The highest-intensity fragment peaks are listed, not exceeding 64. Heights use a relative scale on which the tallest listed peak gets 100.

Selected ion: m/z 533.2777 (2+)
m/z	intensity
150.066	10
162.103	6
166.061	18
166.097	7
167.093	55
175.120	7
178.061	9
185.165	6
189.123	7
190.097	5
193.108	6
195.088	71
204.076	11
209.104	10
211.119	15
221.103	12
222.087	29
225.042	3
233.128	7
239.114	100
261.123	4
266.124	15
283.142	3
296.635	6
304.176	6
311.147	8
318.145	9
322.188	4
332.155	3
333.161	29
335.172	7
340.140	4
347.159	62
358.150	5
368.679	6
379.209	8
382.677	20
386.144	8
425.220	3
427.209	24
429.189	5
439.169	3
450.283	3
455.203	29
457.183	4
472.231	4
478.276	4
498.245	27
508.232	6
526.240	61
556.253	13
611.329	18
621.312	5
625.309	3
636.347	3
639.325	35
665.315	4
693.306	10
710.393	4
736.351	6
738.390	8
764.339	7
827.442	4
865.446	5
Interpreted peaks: y2+ +VA (189.123), y8+ (827.442), b2+ +TH (239.114), b5+ +PYG (556.253), b6+ +H (693.306), b6++ (347.159), b7+ +A (764.339), b7++ (382.677), b2-H2O+ (221.103), a2+ (211.119), a6+ (665.315), a7+ (736.351), GHA internal (266.124), PYG internal (318.145), HAL internal (322.188), YGH internal (358.150), GHAL internal (379.209), YGHA internal (429.189), HPYG internal (455.203), PYGHA internal (526.240), PYGHAL internal (639.325)
First choice: THPYGHALVA (fairly confident)
Modifications: none; Error: +0.5 ppm; Backbone bonds with an ion: 5 of 9; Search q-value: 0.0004; Protein match: 60S ribosomal protein L27 (MMYC01_205423, A0A175W1R3); Residues: 34-43; Species: Madurella mycetomatis; Observed mass: 1064.541 Da; Cleavage: one end was not made by the enzyme

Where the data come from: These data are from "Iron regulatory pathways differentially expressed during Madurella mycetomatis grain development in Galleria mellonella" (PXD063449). Organism: Madurella mycetomatis. Mycelia grown 7 days in iron-deplete medium, ground in liquid nitrogen, SDS lysis, FASP tryptic digest; 250 ng peptides on Dionex RSLCnano with Q Exactive, 2 h 13 min gradient, Top15 DDA; Proteome Discoverer search. Digested with trypsin. MS2 spectra: HCD, acquired on Q Exactive.